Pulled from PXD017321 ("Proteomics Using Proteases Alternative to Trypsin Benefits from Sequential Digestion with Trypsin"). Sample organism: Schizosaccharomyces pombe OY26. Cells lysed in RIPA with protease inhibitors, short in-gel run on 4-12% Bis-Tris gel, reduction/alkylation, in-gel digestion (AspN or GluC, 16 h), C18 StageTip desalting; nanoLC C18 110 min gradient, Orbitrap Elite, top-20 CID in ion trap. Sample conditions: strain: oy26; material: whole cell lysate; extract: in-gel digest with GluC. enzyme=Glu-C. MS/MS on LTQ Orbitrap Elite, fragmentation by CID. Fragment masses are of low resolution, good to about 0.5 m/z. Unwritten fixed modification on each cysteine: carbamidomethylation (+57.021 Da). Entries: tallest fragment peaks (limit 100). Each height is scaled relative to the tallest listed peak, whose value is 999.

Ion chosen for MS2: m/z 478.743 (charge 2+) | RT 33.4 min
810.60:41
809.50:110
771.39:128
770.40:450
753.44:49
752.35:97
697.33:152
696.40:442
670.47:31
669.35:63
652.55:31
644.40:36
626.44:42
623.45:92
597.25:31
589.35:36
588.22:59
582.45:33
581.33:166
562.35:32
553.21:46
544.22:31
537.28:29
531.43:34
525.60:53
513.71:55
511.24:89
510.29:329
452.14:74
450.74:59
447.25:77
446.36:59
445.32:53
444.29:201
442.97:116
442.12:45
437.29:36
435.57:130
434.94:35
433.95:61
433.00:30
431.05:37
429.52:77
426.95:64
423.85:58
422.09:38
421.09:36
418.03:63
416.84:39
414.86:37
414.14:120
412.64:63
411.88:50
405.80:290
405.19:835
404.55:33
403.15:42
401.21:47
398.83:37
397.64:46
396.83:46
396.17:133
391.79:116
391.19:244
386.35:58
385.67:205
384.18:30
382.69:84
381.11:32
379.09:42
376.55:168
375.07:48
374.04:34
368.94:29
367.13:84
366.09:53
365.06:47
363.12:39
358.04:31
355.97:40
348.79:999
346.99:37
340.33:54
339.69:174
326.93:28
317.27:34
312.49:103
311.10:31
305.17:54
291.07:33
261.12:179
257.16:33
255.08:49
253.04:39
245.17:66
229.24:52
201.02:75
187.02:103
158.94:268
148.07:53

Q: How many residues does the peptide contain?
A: It contains 8 residues.

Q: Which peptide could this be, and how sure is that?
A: SVTRHDLE
Estimated confidence: confident

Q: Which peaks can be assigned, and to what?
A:
- y1, 148.07
- y2, 261.12
- y5, 669.35
- y6, 770.40
- y6++, 385.67
- b2, 187.02
- b4, 444.29
- b5, 581.33
- b6, 696.40
- b6++, 348.79
- b7, 809.50
- b7++, 405.19
- y6-H2O, 752.35
- b4 M+1, 445.32
- b5 M+1, 582.45
- y5 M+1, 670.47
- b6 M+1, 697.33
- y6 M+1, 771.39
- b7 M+1, 810.60

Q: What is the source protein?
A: mRNA stability protein mug134 (mug134, P79058), residues 128 to 135.

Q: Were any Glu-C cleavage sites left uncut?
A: No site was missed.

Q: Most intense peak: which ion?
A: Ion: b6++. m/z: 348.79. Corresponds to the first 6 residues (SVTRHD), charge 2+.

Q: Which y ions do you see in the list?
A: y1, y2, y5 and y6.